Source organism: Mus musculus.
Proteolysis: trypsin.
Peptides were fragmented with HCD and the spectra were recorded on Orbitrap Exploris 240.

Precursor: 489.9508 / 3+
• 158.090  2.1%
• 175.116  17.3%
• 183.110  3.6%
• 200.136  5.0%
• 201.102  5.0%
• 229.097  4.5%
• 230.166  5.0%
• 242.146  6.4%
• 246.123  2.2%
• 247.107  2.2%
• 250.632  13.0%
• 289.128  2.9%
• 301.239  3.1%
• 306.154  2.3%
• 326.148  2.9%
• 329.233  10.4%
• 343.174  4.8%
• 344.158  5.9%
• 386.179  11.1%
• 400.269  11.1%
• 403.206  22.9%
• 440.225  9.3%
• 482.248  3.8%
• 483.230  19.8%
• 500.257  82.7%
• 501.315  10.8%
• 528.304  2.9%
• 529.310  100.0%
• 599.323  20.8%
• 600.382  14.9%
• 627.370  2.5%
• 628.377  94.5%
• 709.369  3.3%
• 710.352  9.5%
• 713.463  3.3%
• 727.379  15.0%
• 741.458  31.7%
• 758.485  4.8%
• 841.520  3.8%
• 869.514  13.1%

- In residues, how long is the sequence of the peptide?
  11 amino acid residues.

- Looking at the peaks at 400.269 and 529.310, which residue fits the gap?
  The interval measures 129.041 and matches glutamate (E), residue mass 129.043.

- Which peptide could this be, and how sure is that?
    [TMT6plex]-VAEVLQVPPMR | secure, 99%

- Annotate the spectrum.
  b3 529.310 | b4 628.377 | y4 500.257 | b5 741.458 | y3 403.206 | y5 599.323 | y4-NH3 483.230 | y1 175.116 | y6 727.379 | a4 600.382 | b6 869.514 | y4²⁺ 250.632 | y3-NH3 386.179 | b2 400.269 | a3 501.315 | b1 329.233 | y6-NH3 710.352 | LQ internal 242.146 | intact tag 230.166 | PM-CO internal 201.102 | PM internal 229.097 | y4-H2O 482.248 | a6 841.520 | a5 713.463 | a1 301.239 | y2-NH3 289.128 | PPM internal 326.148 | y2 306.154 | y1-NH3 158.090

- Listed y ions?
  y1, y2, y3, y4, y5 and y6.

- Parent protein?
  NADH dehydrogenase [ubiquinone] flavoprotein 2, mitochondrial (Ndufv2, Q9D6J6), residues 100 to 110.

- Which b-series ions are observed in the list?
  b1, b2, b3, b4, b5 and b6.